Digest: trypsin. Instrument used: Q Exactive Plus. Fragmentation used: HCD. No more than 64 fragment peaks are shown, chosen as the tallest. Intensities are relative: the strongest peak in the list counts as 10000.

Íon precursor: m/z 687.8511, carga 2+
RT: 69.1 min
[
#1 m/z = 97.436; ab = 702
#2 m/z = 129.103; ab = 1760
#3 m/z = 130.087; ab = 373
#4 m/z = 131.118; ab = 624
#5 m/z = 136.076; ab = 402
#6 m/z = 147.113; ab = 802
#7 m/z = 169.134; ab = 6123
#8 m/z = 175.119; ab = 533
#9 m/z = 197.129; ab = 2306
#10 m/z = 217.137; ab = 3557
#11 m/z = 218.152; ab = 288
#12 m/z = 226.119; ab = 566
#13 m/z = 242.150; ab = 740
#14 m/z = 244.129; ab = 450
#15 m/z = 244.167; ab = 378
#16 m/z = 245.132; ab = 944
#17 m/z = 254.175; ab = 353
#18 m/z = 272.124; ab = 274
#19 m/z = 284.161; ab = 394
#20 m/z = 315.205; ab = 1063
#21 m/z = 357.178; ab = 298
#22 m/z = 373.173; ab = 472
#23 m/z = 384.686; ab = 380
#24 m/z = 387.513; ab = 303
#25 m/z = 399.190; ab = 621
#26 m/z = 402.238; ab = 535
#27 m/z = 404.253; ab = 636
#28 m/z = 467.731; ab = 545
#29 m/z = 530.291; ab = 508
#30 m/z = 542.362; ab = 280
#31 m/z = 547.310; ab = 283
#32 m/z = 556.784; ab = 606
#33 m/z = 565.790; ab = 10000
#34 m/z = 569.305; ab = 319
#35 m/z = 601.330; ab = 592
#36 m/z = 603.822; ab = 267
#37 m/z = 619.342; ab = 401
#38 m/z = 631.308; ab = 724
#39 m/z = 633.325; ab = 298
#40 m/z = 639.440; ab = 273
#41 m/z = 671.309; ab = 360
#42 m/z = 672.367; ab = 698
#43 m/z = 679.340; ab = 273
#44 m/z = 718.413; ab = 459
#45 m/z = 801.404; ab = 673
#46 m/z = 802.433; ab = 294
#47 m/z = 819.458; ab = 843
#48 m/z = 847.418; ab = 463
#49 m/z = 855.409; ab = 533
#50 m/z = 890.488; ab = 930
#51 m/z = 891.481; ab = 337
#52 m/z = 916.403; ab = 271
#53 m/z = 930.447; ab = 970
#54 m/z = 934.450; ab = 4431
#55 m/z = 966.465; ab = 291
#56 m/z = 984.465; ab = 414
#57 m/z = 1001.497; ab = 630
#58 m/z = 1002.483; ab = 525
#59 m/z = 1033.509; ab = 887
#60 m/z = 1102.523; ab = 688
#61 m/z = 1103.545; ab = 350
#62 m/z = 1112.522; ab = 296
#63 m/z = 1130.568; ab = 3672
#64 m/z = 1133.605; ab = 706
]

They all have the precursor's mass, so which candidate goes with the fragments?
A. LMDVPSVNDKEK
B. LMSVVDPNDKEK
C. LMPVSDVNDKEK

Choose C, LMPVSDVNDKEK. Looking at matched b and y ions, we get 7 for A, 8 for B and 11 for C.

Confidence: 99%
Fragment annotation: 565.790 y10^2; 169.134 internal PV-CO; 934.450 y8; 1130.568 y10; 217.137 a2; 197.129 internal PV; 129.103 y1-H2O; 245.132 b2; 1033.509 y9; 147.113 y1; 631.308 y11^2; 404.253 y3; 399.190 internal PVSD; 556.784 y10-H2O^2; 467.731 y8^2; 847.418 y7; 244.129 internal DK; 284.161 internal PVS; 130.087 y1-NH3; 633.325 y5; 679.340 prec-NH3^2
Probable co-eluting peptide: GDVTAEEAAGASPAK (2+), giving 218.152 y2; 272.124 b3; 315.205 y3; 373.173 b4; 402.238 y4; 530.291 y6; 601.330 y7; 672.367 y8; 1001.497 y11